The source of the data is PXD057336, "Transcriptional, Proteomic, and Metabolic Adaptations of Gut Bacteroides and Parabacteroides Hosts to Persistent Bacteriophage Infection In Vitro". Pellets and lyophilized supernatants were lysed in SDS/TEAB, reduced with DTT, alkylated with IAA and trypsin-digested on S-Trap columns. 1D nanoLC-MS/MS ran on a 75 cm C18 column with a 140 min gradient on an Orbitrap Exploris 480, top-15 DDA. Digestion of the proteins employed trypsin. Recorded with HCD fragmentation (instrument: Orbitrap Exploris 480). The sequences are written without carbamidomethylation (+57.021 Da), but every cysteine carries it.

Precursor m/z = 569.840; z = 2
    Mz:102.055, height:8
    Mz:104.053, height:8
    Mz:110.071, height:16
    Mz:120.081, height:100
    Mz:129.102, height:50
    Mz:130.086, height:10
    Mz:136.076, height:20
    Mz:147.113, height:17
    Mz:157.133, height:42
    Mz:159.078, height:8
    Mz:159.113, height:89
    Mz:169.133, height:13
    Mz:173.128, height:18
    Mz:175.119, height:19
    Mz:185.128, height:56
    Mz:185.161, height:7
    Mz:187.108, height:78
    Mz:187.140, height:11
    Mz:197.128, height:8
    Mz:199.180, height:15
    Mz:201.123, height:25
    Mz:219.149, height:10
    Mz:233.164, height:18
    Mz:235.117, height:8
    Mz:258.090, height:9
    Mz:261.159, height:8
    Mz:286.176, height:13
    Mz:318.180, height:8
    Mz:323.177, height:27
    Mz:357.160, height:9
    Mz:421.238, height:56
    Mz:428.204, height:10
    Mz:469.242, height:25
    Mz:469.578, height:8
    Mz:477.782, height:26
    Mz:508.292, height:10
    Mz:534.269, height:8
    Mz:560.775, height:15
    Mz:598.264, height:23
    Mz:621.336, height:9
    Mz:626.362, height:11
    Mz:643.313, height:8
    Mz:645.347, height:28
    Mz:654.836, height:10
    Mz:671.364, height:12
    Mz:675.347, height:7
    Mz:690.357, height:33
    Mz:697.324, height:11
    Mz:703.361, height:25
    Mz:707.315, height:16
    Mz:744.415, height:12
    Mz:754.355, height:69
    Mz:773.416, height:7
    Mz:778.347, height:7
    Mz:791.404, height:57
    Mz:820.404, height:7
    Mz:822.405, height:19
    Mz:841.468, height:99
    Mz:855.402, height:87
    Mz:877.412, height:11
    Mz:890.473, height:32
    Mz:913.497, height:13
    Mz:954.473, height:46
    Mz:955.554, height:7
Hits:
1) AILPVHLYGR [confident, 99%]
PTMs: none
Chemical formula: C54H87N15O12
Calculated monoisotopic mass: 1137.6659 Da
Intensity explained: 26%
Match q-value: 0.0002
Observed mass: 1137.665 Da
Annotation: 175.119 -> y1 | 508.292 -> y4 | 645.347 -> y5 | 323.177 -> y5++ | 744.415 -> y6 | 841.468 -> y7 | 421.238 -> y7++ | 477.782 -> y8++ | 185.128 -> b2 | 157.133 -> a2 | 110.071 -> imm. H | 136.076 -> imm. Y
Likely interfering peptide: SVVTGVEM[Oxidation]FR [z=2] - 187.108 -> b2 | 286.176 -> b3 | 598.264 -> y4 | 754.355 -> y6 | 855.402 -> y7 | 954.473 -> y8